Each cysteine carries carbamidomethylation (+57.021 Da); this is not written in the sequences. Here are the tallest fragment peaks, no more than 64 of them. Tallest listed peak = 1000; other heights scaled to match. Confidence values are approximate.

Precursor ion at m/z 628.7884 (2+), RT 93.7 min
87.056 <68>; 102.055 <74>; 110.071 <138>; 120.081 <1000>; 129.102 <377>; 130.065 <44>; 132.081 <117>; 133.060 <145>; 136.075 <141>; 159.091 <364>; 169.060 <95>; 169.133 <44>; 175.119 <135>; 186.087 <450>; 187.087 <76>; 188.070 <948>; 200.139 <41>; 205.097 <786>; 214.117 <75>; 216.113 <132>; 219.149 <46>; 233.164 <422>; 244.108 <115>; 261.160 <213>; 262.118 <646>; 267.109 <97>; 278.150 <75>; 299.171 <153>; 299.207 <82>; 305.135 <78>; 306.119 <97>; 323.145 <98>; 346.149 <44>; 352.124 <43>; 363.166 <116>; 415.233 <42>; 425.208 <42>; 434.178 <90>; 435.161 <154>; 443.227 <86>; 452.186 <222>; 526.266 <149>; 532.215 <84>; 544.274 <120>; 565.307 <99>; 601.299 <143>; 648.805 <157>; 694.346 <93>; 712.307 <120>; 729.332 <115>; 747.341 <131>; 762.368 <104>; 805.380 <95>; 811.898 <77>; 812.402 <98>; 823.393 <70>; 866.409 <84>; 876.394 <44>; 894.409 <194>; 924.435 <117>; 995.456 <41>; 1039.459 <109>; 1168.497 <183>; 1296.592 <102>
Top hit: QGHEPPTFTGW, 99%
PTMs: none | Elemental formula: C58H77N15O17 | Explained intensity: 54% | Bond coverage: 7 of 10 | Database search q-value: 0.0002 | Observed mass: 1255.562 Da | Residues the ladder does not order: Q1-G2, P5-T7
Matched peaks:
| m/z | ion |
|---|---|
| 102.055 | imm E |
| 110.071 | imm H |
| 120.081 | imm F |
| 159.091 | imm W |
| 169.060 | b2-NH3 |
| 186.087 | b2 |
| 187.087 | y1-H2O |
| 205.097 | y1 |
| 244.108 | y2-H2O |
| 262.118 | y2 |
| 267.109 | internal-HE |
| 305.135 | b3-H2O |
| 306.119 | b3-NH3 |
| 323.145 | b3 |
| 363.166 | y3 |
| 434.178 | b4-H2O |
| 435.161 | b4-NH3 |
| 443.227 | internal-PPTF |
| 452.186 | b4 |
| 532.215 | b5-NH3 |
| 544.274 | internal-PPTFT |
| 601.299 | internal-PPTFTG |
| 729.332 | b7-H2O |
| 747.341 | b7 |
| 805.380 | y7 |
| 866.409 | a8 |
| 876.394 | b8-H2O |
| 894.409 | b8 |
| 995.456 | b9 |

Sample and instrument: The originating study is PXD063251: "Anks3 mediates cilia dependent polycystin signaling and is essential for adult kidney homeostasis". The sample was prepared from Mus musculus. The sample was digested using trypsin. Instrument for these spectra: Q Exactive Plus.